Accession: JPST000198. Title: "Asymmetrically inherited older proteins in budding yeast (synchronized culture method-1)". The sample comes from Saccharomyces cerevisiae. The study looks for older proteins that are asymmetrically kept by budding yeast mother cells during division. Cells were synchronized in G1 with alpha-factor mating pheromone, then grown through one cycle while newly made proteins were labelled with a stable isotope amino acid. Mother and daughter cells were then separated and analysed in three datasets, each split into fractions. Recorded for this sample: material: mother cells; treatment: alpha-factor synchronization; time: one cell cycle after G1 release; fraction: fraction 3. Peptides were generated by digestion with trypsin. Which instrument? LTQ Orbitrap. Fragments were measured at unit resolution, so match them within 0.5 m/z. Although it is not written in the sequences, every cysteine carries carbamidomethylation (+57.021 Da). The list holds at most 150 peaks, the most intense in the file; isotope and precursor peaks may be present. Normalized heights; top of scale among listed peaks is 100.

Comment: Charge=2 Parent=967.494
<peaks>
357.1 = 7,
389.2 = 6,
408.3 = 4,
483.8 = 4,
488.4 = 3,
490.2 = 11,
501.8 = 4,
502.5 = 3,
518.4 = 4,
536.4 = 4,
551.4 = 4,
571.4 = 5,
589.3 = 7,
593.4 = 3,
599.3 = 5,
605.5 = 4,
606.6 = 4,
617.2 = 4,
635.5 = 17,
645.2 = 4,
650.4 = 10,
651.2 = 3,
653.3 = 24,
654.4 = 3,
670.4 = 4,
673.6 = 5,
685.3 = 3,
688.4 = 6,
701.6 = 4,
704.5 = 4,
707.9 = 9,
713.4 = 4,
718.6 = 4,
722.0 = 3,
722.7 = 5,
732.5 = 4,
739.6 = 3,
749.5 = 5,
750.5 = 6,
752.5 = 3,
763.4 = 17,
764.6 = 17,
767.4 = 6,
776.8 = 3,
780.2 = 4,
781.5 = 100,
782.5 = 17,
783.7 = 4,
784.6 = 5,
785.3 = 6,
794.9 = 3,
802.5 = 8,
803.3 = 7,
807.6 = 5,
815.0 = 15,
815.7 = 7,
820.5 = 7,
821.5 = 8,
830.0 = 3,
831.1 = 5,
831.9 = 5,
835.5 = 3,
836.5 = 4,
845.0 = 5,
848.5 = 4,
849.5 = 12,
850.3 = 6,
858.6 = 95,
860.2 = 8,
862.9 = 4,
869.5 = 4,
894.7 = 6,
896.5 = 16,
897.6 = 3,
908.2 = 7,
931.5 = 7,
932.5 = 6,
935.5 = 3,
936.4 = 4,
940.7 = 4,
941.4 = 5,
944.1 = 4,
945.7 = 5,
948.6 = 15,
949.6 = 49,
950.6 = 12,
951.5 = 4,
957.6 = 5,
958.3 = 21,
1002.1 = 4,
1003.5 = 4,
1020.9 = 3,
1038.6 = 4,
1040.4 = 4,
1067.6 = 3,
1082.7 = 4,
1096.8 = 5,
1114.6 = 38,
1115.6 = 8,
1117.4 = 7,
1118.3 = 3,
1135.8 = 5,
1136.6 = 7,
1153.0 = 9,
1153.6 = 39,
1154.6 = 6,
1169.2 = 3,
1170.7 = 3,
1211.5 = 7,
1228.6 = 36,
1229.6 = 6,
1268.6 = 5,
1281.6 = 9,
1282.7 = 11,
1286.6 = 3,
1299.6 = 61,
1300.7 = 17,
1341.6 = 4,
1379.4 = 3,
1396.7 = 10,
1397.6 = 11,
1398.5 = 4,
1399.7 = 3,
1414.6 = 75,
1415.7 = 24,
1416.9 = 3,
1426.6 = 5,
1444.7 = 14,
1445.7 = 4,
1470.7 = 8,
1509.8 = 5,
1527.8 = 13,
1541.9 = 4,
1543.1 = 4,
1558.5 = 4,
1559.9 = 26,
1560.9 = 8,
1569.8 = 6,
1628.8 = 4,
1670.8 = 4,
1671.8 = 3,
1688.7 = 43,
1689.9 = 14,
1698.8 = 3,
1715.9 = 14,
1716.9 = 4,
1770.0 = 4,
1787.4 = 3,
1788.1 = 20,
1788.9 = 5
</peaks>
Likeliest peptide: FVNECNGQISVALQNLK
Assignment confidence: 0.95
Elemental formula: C83H136N24O27S
Calculated monoisotopic mass: 1932.9727 Da
Explained intensity: 12%
Cleavages seen: 7 of 16
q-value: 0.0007
Taxon: Saccharomyces cerevisiae
Neutral mass: 1932.973 Da
Order not fixed by the main ion series: F1-E4, I9-L13, Q14-L16
What each peak is: b4 = 490.2; y4 = 502.5; b5 = 650.4; b6 = 764.6; b7 = 821.5; b8-H2O = 931.5; b8 = 949.6; b8 iso1 = 950.6; y10-NH3 = 1096.8; y11-H2O = 1153.0; y13 = 1444.7; y13 iso1 = 1445.7; b16 = 1788.1; b16 iso1 = 1788.9